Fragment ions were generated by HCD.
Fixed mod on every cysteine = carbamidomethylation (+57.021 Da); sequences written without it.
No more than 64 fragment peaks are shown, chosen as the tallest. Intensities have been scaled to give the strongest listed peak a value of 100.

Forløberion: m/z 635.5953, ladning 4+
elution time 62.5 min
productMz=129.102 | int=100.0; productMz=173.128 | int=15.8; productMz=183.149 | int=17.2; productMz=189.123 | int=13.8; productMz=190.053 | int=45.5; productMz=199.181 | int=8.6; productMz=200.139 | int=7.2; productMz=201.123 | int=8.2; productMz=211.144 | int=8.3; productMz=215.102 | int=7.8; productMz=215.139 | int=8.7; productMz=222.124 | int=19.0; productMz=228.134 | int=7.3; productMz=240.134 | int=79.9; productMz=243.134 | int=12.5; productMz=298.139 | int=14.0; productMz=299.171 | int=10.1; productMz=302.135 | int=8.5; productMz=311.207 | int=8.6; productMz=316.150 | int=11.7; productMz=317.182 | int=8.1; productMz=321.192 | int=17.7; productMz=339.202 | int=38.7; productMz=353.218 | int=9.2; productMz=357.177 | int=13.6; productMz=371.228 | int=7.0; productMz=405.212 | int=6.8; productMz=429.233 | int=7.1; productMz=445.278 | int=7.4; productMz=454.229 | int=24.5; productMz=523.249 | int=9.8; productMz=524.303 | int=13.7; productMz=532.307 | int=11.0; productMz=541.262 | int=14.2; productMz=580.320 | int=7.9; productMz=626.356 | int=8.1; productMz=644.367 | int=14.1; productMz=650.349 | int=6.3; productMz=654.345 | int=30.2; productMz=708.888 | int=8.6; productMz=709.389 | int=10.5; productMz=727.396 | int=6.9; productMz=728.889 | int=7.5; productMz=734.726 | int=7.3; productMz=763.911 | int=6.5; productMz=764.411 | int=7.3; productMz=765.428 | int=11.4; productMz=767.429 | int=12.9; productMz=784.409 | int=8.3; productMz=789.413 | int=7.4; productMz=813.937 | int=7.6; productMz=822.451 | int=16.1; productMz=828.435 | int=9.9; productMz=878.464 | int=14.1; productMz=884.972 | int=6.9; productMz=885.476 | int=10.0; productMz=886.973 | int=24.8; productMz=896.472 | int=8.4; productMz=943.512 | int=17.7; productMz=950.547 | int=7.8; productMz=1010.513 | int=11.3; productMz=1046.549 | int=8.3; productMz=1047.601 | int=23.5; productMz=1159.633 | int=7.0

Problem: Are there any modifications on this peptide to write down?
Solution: Yes, it is modified: cyclisation to pyroglutamate on the N-terminus.

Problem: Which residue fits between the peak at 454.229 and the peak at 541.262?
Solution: The gap equals 87.033 and corresponds to serine (S), which has a residue mass of 87.032.

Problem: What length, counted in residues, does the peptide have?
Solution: The peptide is 22 residues long.

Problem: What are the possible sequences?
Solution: (-17.03)-QKVDSLLENLEKIEKEQSKQAV, very high

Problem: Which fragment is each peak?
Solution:
173.128,int SL-28
189.123,y2
200.139,int NL-28
201.123,int SL
215.102,int VD
215.139,int LE-28
222.124,b2-18
228.134,int NL
240.134,b2
243.134,int LE
298.139,int DSL-18
299.171,y3-18
302.135,int VDS
311.207,a3
316.150,int DSL
317.182,y3
321.192,b3-18
339.202,b3
353.218,int LEK-18
357.177,int LEN
371.228,int LEK
429.233,int DSLL
445.278,y4
454.229,b4
523.249,b5-18
532.307,y5
541.262,b5
580.320,y10^2
644.367,y11^2
654.345,b6
708.888,y12^2
709.389,y12^2+i
765.428,y13^2
767.429,b7
789.413,y7
813.937,y14-17^2
822.451,y14^2
878.464,b8-18
886.973,y15^2
896.472,b8
943.512,y16^2
1010.513,b9
1046.549,y9
1159.633,y10

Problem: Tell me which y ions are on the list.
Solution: y2, y3, y4, y5, y7, y9, y10, y11, y12, y13, y14, y15 and y16.

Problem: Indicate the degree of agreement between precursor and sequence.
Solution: Compared with the calculated m/z (635.5958), the error amounts to -0.8 ppm.

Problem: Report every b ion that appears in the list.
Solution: b2, b3, b4, b5, b6, b7, b8 and b9.

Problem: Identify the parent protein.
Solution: Heterogeneous nuclear ribonucleoproteins C1/C2 (HNRNPC, P07910), residues 205 to 226.